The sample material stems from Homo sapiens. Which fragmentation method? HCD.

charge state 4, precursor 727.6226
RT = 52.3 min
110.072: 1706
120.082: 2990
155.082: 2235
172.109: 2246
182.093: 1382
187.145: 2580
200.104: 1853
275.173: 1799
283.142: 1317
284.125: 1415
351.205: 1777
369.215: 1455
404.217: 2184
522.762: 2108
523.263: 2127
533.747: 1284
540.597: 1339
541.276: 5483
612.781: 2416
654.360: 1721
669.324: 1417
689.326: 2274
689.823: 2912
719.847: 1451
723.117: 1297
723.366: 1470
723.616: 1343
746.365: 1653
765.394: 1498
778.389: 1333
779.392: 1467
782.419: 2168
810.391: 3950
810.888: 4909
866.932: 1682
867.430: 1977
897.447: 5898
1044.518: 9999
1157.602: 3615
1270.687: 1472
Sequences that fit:
  QATISAPHM[Oxidation]HAYALELLFDQLHEGAK (0.90)
Mods: oxidation on M9
Error: +7.8 ppm
Intensity explained: 83%
Cleavages seen: 11 of 25
Neutral mass: 2906.461 Da
Explained peaks:
* 1044.518 = y9
* 897.447 = y8
* 541.276 = y5
* 810.888 = b15-NH3 2+
* 810.391 = b15-H2O 2+
* 1157.602 = y10
* 120.082 = immonium F
* 689.823 = b13-NH3 2+
* 689.326 = b13-H2O 2+
* 172.109 = a2
* 404.217 = y4
* 782.419 = y7
* 523.263 = y5-H2O
* 522.762 = y9 2+
* 867.430 = b16-NH3 2+
* 200.104 = b2
* 275.173 = y3
* 654.360 = y6
* 110.072 = immonium H
* 866.932 = b16-H2O 2+
* 746.365 = b14-NH3 2+
* 765.394 = y7-NH3
* 1270.687 = y11
* 723.366 = parent-NH3 4+
* 779.392 = y20 3+
* 369.215 = internal ISAP
* 284.125 = b3-NH3
* 182.093 = b2-H2O
* 723.616 = parent-NH3 4+ isotope
* 283.142 = b3-H2O
* 723.117 = parent-H2O 4+